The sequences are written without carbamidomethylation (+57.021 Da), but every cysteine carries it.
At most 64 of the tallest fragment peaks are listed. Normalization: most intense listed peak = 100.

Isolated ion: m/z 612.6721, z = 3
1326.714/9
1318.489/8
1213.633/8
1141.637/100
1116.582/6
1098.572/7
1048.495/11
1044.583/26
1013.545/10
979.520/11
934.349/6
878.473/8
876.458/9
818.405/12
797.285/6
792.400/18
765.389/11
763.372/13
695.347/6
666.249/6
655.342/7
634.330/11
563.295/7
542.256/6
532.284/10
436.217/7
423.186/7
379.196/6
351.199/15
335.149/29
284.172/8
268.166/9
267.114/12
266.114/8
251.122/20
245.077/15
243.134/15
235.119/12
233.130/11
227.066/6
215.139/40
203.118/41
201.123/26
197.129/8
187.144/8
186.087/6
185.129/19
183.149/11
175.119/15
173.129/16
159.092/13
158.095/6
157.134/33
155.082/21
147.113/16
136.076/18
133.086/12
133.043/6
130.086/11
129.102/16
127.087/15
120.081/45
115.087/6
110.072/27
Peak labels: {"147.113": "y1", "1044.583": "y9", "1141.637": "y10", "1326.714": "y12", "243.134": "b2", "129.102": "y1-H2O", "130.086": "y1-NH3", "201.123": "y2-NH3", "655.342": "y12-NH3++", "379.196": "b4-H2O", "215.139": "a2", "268.166": "internal GPL", "120.081": "immonium F"}
Rank 1: IEGPLGQPPFERPSIAK
Assignment confidence: 90%
PTMs: none | Molecular formula: C84H134N22O24 | Monoisotopic mass: 1834.9941 Da | Backbone bonds with an ion: 5 of 16 | Neutral mass: 1834.994 Da | Residues whose order the peaks leave open: I1-E2, G3-L5, G6-Q7, P9-A16

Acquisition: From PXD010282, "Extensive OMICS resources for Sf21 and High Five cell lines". The study's record names Spodoptera frugiperda and Trichoplusia ni. Conditions of this sample: strain: Sf21; material: cells; extract: tryptic peptides, high pH reversed-phase prefractionated; method: MaxQuant Andromeda peak list, HCD FTMS. Protease: trypsin. Note that fragments of known charge are reported as if singly charged.